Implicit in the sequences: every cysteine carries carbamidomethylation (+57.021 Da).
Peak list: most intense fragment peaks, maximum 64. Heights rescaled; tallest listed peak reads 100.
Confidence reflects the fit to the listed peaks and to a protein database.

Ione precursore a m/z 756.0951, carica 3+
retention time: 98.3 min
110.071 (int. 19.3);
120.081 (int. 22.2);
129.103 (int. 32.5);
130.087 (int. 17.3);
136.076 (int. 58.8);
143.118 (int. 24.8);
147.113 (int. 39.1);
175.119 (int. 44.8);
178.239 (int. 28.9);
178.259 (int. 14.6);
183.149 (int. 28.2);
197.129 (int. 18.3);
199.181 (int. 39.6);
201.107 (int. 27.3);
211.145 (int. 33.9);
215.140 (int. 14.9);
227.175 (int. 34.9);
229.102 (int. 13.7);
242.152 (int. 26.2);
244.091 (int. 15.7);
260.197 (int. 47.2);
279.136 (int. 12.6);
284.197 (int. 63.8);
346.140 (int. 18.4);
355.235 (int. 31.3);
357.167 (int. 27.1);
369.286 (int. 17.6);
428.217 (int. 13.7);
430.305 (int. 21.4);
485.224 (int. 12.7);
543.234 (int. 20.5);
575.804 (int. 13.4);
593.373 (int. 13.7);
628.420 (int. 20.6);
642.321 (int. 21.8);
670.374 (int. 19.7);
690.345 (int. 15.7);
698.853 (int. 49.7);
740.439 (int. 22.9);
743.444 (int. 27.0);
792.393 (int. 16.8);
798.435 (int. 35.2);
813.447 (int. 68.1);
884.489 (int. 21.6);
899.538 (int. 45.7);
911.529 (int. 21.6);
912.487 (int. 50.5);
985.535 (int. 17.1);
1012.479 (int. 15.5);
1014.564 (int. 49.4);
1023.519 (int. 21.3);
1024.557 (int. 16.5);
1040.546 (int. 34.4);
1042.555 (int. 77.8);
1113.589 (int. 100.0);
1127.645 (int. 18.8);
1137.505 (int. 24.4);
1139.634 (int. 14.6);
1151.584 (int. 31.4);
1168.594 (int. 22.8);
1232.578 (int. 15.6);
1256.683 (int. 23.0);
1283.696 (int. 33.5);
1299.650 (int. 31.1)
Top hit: KEEIAVQLVEIDGVDQVLIR (high, 99%)
Elemental formula: C100H172N26O33; Precursor error: +2.4 ppm; Intensity explained: 17%; Bonds covered: 10 of 19; From protein: Bifunctional protein PyrR (pyrR, Q2RK44); Taxon: Moorella thermoacetica; Precursor neutral mass: 2265.263 Da
Fragment assignments:
m/z 175.119: y1
m/z 628.420: y5
m/z 743.444: y6
m/z 899.538: y8
m/z 1014.564: y9
m/z 1127.645: y10
m/z 1256.683: y11
m/z 670.374: b6
m/z 798.435: b7
m/z 911.529: b8
m/z 1139.634: b10

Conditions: Source species: Moorella thermoacetica ATCC 39073. The protease used was trypsin. Fragment spectra were generated by HCD and measured on Orbitrap Fusion Lumos.